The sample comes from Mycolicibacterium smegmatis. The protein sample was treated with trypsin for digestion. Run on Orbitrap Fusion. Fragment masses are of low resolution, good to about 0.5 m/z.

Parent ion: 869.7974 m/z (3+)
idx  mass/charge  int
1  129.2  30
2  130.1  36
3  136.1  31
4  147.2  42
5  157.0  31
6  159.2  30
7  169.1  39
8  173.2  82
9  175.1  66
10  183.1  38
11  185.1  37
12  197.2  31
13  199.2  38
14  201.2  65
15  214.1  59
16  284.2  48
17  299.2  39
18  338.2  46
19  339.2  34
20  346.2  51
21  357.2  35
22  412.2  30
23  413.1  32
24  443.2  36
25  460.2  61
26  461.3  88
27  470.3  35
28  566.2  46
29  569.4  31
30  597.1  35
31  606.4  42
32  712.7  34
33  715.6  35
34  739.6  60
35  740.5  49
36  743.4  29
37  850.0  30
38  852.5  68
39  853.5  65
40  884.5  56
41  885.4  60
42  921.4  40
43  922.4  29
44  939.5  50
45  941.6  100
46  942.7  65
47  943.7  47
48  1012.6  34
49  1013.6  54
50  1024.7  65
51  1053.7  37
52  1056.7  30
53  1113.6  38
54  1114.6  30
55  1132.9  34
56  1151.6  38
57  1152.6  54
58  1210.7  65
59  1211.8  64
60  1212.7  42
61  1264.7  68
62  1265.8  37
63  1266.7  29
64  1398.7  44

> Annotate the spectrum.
[(175.1, "y1+ +R"), (460.2, "y3+ +WV"), (884.5, "y7+"), (941.6, "y8+ +G"), (1012.6, "y9+ +A"), (1113.6, "y10+ +T"), (1210.7, "y11+ +P"), (201.2, "b2+ +AE"), (357.2, "b3+ +R"), (852.5, "b8+"), (939.5, "b9+ +S"), (470.3, "b9++"), (183.1, "b2-H2O+"), (173.2, "a2+"), (159.2, "immonium W"), (942.7, "y8+ isotope"), (1114.6, "y10+ isotope")]

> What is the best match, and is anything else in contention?
1. AERPTALISLTEDPTAGPVLDWVR 0.99

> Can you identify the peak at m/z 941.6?
Peak at m/z 941.6, assigned y8+: the last 8 residues (GPVLDWVR), charge 1+.

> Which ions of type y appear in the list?
y1, y3, y7, y8, y9, y10 and y11.

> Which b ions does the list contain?
b2, b3, b8 and b9.

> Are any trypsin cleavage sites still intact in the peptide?
No missed sites.